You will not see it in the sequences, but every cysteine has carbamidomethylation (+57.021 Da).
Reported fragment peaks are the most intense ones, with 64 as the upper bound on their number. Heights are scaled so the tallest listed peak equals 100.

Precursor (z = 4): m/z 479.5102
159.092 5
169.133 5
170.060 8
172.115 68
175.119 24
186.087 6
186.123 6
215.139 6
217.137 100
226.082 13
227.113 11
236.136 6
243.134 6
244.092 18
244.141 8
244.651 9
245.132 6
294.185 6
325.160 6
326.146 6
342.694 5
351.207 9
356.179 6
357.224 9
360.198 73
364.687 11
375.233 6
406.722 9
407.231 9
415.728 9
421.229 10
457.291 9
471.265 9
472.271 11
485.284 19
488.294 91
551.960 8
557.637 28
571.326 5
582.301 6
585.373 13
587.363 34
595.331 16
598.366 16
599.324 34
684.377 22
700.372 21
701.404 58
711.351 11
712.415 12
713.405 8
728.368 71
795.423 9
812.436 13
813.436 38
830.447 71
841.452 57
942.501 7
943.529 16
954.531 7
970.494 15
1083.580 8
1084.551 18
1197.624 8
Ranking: {"MISRLQNEIENVKGQR": "very high"}
Elemental formula: C79H139N27O26S | Theoretical neutral mass: 1914.0105 Da | Mass error: +0.6 ppm | Explained intensity: 57% | Precursor neutral mass: 1914.012 Da
Interpreted peaks: 175.12: y1+ | 360.20: y3+ | 488.29: y4+ | 244.65: y4++ | 587.36: y5+ | 294.19: y5++ | 701.40: y6+ | 351.21: y6++ | 830.45: y7+ | 415.73: y7++ | 943.53: y8+ | 472.27: y8++ | 557.64: y14+++ | 595.33: y15+++ | 245.13: b2+ | 471.27: y4-NH3+ | 236.14: y4-NH3++ | 684.38: y6-NH3+ | 342.69: y6-NH3++ | 812.44: y7-H2O+ | 406.72: y7-H2O++ | 217.14: a2+ | 186.09: GQ internal | 186.12: KG internal | 215.14: EI-CO internal | 226.08: NE-H2O internal | 243.13: EI internal | 244.09: NE internal | 244.14: SR internal | 357.22: ISR internal | 485.28: SRLQ internal

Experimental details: Organism: Salmo salar. Recorded for this sample: material: skin mucus; time: 7 weeks of feeding. For digestion, trypsin was used. Run on Q Exactive, fragmented with HCD.